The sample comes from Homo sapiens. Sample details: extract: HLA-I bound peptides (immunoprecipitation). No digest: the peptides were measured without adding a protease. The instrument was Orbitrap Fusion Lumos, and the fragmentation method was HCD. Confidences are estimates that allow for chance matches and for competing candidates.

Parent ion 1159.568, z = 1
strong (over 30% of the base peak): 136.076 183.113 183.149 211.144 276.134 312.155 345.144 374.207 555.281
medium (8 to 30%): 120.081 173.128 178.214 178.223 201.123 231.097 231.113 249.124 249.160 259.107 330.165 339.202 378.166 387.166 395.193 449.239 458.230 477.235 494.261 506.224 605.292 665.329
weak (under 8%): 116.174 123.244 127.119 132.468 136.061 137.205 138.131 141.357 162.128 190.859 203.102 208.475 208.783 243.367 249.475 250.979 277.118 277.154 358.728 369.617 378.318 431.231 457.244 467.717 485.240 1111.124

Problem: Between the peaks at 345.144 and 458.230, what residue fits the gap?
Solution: The difference is 113.086, which corresponds to leucine or isoleucine (L/I), residue mass 113.084.

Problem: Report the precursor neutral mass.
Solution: Using (m/z − 1.00728) × 1, the mass is 1158.561 Da.

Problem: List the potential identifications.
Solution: VTEFQPLYY
How sure: 0.99
Other possibilities: n/a

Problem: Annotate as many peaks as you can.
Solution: {"y2 +YY": 345.144, "y3 +L": 458.230, "y4 +P": 555.281, "b2 +VT": 201.123, "b3 +E": 330.165, "b4 +F": 477.235, "b5 +Q": 605.292, "a2": 173.128, "a4": 449.239, "int QPL": 339.202, "int PLY": 374.207, "int TEF": 378.166, "int TEFQ": 506.224, "immonium F": 120.081, "immonium Y": 136.076}

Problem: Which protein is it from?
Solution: Phenylalanine-4-hydroxylase (PAH, P00439), residues 379 to 387.

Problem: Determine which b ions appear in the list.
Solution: b2, b3, b4 and b5.

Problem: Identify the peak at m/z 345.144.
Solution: It is y2 at m/z 345.144: the last 2 residues (YY), charge 1+.